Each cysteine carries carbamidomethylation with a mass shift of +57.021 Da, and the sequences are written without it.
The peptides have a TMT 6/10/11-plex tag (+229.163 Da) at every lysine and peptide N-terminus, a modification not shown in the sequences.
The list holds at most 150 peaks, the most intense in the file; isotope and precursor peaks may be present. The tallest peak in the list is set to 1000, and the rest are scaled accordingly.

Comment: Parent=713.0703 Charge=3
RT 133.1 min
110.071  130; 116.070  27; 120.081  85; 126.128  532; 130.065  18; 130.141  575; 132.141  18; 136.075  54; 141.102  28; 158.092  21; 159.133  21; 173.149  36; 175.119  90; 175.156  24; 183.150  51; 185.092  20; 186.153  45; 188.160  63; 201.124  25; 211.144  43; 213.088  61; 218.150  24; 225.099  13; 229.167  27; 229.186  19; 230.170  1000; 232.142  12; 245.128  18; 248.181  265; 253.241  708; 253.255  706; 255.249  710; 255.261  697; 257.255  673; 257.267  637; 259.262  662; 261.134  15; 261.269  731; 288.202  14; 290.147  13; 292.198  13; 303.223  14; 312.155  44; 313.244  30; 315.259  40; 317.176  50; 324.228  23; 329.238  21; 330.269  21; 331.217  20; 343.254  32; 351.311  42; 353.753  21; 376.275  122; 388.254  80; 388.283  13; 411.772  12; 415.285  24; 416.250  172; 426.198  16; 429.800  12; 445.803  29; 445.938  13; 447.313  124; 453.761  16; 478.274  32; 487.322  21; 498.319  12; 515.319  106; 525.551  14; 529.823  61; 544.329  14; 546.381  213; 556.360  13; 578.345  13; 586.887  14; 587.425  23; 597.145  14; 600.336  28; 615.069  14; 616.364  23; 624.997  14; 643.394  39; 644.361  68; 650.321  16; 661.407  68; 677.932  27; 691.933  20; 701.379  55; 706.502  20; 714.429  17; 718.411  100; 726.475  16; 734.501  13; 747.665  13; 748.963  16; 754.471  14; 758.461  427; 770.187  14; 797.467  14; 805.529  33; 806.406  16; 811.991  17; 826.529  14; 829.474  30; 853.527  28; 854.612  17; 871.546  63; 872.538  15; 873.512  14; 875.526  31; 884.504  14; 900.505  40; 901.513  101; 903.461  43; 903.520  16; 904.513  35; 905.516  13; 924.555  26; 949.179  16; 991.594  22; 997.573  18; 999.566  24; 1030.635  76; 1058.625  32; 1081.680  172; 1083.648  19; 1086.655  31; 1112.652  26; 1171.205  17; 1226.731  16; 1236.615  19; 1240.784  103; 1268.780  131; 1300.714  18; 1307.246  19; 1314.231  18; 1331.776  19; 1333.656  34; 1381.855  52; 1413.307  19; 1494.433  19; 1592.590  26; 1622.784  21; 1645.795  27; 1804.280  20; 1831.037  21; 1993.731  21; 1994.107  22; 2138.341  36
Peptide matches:
* KFAPFANPGVGDFVGR - probable
PTMs: only the fixed ones
Chemical formula: C95[13C]8H155N23[15N]2O24
Theoretical neutral mass: 2136.1886 Da
Bond coverage: 8 of 15
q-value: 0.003
Interpreted peaks:
120.081 imm F
126.128 reporter ion
130.141 reporter ion
158.092 y1-NH3
175.119 y1
230.170 tag ion
232.142 y2
478.274 y4
587.425 b1
650.321 y6
706.502 a2
805.529 b3
806.406 y8
903.461 y9
1331.776 b8

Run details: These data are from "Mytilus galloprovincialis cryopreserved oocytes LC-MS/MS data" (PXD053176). Origin (species): Mytilus galloprovincialis. Conditions of this sample: material: oocytes; multiplexed conditions: seawater control, DMSO 1.5 M, ethylene glycol 1.5 M, each cryoprotectant with flash freezing or monitored slow freezing; fraction: 8. Digested with trypsin. Instrument | LTQ Orbitrap Elite.